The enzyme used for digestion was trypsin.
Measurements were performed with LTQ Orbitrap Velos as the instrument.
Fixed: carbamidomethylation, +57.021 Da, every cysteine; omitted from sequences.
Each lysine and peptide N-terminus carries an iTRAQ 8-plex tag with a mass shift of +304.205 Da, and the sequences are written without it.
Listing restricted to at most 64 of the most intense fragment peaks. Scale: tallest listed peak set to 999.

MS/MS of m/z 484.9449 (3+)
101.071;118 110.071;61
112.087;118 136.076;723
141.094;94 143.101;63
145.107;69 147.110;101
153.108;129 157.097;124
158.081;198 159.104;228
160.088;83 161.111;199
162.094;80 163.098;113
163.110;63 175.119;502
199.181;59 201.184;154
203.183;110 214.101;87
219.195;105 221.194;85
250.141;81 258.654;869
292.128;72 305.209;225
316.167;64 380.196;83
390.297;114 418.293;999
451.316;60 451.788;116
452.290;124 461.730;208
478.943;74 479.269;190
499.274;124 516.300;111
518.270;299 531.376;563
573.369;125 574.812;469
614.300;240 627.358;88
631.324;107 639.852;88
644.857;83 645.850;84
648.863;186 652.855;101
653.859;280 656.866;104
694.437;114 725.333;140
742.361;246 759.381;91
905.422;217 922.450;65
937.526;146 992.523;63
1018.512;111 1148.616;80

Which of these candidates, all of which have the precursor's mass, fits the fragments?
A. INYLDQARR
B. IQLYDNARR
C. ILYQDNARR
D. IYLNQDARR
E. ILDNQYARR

ILYQDNARR, candidate C. Matched ions (b and y): 4 for A, 9 for B, 15 for C, 7 for D and 7 for E.

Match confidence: 0.99
Peak annotations: imm(Q) 101.071, imm(R-17) 112.087, imm(Y) 136.076, y1 175.119, y4-17^2 250.141, y4^2 258.654, int(YQ) 292.128, y5^2 316.167, y6^2 380.196, a1 390.297, b1 418.293, y7^2 461.730, precursor-18^3 478.943, precursor-17^3 479.269, y4-17 499.274, y4 516.300, y8^2 518.270, b2 531.376, y5-17 614.300, y5 631.324, b8^2 639.852, b3 694.437, y6-17 742.361, y6 759.381, y7-17 905.422, y7 922.450, b5 937.526, y8-17 1018.512